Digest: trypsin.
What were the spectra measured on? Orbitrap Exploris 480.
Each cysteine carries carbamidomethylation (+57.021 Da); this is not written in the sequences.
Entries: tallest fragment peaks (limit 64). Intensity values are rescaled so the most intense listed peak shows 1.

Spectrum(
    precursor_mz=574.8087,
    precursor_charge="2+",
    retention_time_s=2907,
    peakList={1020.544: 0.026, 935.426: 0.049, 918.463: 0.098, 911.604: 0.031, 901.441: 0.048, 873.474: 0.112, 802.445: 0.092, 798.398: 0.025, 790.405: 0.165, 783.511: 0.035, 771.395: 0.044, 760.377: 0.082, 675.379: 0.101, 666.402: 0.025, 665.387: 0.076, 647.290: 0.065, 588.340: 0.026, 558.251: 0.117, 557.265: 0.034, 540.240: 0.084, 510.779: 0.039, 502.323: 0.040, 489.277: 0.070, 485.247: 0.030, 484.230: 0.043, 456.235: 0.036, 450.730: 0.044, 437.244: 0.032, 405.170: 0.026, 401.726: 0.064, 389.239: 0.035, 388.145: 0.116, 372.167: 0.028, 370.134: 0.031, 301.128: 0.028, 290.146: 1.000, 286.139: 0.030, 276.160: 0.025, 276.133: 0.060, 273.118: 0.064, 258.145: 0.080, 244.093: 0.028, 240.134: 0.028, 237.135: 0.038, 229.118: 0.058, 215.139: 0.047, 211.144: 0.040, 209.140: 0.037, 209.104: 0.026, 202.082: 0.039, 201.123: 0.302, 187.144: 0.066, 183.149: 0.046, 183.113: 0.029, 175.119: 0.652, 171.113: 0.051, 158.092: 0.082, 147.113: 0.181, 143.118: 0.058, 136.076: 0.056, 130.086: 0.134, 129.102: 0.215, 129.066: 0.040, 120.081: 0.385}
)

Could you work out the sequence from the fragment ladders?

Precursor m/z 574.8087, charge 2+, neutral mass 1147.603 Da.

Here is the y series, read from the C-terminus and starting from water plus a proton (19.018):
y1 147.113: +128.095 = K
y3 389.239: +242.126 = maybe E + L/I, or K + N; order not shown
y4 502.323: +113.084 = L/I
y5 665.387: +163.064 = Y
y6 802.445: +137.058 = H
y8 1020.544: +218.099 = maybe A + F; order not shown
MH+ exceeds the last y ion by 128.07, corresponding to maybe Q, or A + G; order not shown

b fragments, read from the N-terminus, starting with one proton (1.007):
b 129.066: +128.059 = maybe Q, or A + G; order not shown
b 276.133: +147.067 = F
b 484.230: +208.097 = maybe A + H; order not shown
b 647.290: +163.060 = Y
b 760.377: +113.087 = L/I
From the end of the b ladder to the whole peptide (MH+, less water): 370.22 = an open gap

Given the precursor mass, the b ion at 276.133 and the y ion at 802.445 break bonds that are 71.04 apart: A

Sequence with mass gaps: <128.059>FAHYL<242.126>K. L = Leu or Ile.

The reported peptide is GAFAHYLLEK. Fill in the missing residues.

128.059 Da is GA, whose residues add up to 128.059.
242.126 Da is LE, whose residues add up to 242.127.
Its calculated mass is 1147.603 Da, and the precursor gives 1147.603.

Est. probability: 99%
Peak identities: 120.081 imm. F, 129.066 b2, 129.102 y1-H2O, 130.086 y1-NH3, 136.076 imm. Y, 147.113 y1, 258.145 y2-H2O, 276.133 b3, 372.167 internal AHY, 389.239 y3, 401.726 y6 2+, 437.244 y7 2+, 456.235 a5, 484.230 b5, 485.247 internal AHYL, 502.323 y4, 510.779 y8 2+, 647.290 b6, 665.387 y5, 760.377 b7, 802.445 y6, 1020.544 y8
Looks chimeric with: DLQDSVNSIR/2 at m/z 573.79, with 175.119 y1, 229.118 b2, 489.277 y4, 675.379 y6, 790.405 y7, 918.463 y8